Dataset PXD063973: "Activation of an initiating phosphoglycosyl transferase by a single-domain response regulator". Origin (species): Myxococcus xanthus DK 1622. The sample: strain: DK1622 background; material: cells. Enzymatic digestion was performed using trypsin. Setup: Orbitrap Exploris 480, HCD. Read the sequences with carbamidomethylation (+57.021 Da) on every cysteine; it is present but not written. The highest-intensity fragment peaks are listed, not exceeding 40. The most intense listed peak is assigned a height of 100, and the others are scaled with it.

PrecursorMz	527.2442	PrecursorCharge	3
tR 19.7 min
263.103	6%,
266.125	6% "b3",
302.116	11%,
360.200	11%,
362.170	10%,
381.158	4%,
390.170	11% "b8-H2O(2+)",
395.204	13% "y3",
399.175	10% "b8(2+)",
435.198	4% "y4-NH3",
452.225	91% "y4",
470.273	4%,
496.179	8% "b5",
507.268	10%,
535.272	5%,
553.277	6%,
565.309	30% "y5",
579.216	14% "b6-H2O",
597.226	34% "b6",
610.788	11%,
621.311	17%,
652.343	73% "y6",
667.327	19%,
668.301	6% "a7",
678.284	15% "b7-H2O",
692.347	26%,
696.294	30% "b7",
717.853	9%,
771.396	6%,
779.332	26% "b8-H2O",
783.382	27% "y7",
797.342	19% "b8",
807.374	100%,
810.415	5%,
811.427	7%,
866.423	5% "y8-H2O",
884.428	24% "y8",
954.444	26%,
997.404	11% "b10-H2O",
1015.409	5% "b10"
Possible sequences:
* GHADDTVTMSLGYGR [secure, 99%]
PTMs: none | Elemental formula: C65H102N20O24S | Calculated mass: 1578.7097 Da | Precursor error: +0.7 ppm | Intensity explained: 61% | Cleavages seen: 9 of 14 | Residues whose order the peaks leave open: G1-A3, Y13-R15